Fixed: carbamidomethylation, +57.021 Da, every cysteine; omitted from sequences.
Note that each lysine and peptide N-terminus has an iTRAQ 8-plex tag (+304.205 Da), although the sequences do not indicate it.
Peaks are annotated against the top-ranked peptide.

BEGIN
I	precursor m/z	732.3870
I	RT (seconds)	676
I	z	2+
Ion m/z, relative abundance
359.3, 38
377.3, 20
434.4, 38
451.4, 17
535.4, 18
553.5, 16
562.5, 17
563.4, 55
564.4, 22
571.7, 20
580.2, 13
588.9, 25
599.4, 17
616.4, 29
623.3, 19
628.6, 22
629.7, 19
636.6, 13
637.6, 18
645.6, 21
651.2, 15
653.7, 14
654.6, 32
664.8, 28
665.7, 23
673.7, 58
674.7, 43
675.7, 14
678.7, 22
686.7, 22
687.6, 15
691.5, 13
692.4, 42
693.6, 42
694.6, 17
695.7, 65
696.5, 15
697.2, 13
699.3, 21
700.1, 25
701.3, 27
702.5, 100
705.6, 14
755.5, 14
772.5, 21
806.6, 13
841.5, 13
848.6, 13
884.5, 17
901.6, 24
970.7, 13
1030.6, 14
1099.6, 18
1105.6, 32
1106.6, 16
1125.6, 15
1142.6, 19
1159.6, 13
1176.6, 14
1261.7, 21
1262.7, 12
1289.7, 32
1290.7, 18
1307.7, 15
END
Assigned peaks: 359.3 [y3]; 434.4 [b1]; 451.4 [y7(2+)]; 535.4 [a2]; 563.4 [b2]; 564.4 [b2 iso1]; 599.4 [y5-NH3]; 616.4 [y5]; 692.4 [b3]; 755.5 [y6-NH3]; 772.5 [y6]; 848.6 [b4]; 884.5 [y7-NH3]; 901.6 [y7]; 1030.6 [y8]; 1105.6 [b6]; 1106.6 [b6 iso1]; 1159.6 [b7-NH3]; 1176.6 [b7]; 1289.7 [b8]; 1290.7 [b8 iso1]
Call: EEERQEALR
Confidence: 98%
Modified residues: only the fixed ones | Intensity explained: 33% | Backbone bonds with an ion: 7 of 8 | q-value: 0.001 | Neutral mass: 1462.759 Da | Stretches of unproven order: Q5-E6

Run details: This one is from Rattus rattus. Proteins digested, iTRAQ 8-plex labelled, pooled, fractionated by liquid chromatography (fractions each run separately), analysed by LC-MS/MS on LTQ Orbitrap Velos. Sample details: material: INS-1E insulinoma cells; strain: INS-1E. Digestion was done with trypsin. Instrument used: LTQ Orbitrap Velos. Fragmentation used: CID. Fragment m/z values are accurate only to about 0.5.